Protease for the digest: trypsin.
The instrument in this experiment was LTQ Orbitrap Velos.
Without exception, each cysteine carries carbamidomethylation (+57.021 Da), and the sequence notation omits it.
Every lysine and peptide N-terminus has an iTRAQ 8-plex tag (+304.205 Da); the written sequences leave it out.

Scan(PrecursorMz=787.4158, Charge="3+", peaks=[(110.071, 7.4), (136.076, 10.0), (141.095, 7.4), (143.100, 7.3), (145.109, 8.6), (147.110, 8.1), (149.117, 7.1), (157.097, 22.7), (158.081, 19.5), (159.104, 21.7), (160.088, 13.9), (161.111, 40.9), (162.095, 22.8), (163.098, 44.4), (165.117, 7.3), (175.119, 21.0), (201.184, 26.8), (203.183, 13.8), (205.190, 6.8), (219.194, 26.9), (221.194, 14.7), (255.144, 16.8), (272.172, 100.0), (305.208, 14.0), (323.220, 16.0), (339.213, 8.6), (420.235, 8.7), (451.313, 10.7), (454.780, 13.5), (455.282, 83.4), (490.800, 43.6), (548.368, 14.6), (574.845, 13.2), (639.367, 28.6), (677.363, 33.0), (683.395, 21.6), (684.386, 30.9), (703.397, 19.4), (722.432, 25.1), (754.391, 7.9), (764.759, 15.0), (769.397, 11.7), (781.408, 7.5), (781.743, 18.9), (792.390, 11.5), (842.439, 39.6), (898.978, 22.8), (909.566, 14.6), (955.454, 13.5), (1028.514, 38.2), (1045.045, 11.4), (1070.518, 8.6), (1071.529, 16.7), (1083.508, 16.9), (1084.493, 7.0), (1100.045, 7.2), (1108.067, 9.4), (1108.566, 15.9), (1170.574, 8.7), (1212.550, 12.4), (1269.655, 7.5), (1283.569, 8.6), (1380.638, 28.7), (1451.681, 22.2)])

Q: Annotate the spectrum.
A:
m/z 136.08: immonium Y
m/z 175.12: y1
m/z 255.14: y2-17
m/z 272.17: y2
m/z 455.28: b3^2
m/z 490.80: b4^2
m/z 574.85: b6^2
m/z 639.37: b7^2
m/z 677.36: y5
m/z 703.40: b8^2
m/z 781.41: prec-18^3
m/z 781.74: prec-17^3
m/z 792.39: y6
m/z 842.44: b10^2
m/z 898.98: b11^2
m/z 909.57: b3
m/z 955.45: y7
m/z 1045.05: b13^2
m/z 1083.51: y8
m/z 1212.55: y9
m/z 1283.57: y10
m/z 1380.64: y11
m/z 1451.68: y12

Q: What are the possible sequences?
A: GKDAPAEQYDLYEPR [0.99]

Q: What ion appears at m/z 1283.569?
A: m/z: 1283.569 | Ion: y10 | Description: the last 10 residues (AEQYDLYEPR), charge 1+